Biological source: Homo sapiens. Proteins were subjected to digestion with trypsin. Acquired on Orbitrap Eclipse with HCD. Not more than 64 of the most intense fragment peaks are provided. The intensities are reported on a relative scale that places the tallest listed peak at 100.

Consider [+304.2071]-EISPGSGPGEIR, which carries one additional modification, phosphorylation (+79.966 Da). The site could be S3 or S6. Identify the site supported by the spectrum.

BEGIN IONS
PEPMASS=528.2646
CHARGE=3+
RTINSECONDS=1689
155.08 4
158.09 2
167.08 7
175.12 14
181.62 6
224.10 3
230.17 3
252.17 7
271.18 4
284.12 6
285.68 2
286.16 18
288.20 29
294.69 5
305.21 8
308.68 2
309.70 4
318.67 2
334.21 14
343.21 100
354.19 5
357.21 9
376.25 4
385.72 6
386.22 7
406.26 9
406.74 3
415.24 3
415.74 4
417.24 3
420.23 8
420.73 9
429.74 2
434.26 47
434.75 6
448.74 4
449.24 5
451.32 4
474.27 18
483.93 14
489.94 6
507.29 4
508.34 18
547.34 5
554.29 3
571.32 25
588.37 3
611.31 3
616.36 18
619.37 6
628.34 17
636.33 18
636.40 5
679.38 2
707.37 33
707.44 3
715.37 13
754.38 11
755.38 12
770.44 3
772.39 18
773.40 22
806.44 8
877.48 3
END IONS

The assignment to S3 agrees with y7+ at 715.37 and y8+ at 772.39, while the assignment to S6 does not. The modification sits at S3, so the peptide is [+304.2071]-EIS[+79.9663]PGSGPGEIR.

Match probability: 0.99
Peak identities: y1+ (175.12), y2+ (288.20), y3+ (417.24), y4+ (474.27), y5+ (571.32), y5++ (286.16), y6+ (628.34), y7+ (715.37), y8+ (772.39), b1+ (434.26), b2+ (547.34), y1-NH3+ (158.09), y2-NH3+ (271.18), y5-NH3+ (554.29), y6-NH3+ (611.31), y8-H2O+ (754.38), b3-H3PO4+ (616.36), b5-H3PO4+ (770.44), a1+ (406.26), internal-PGE (284.12), tag ion (305.21)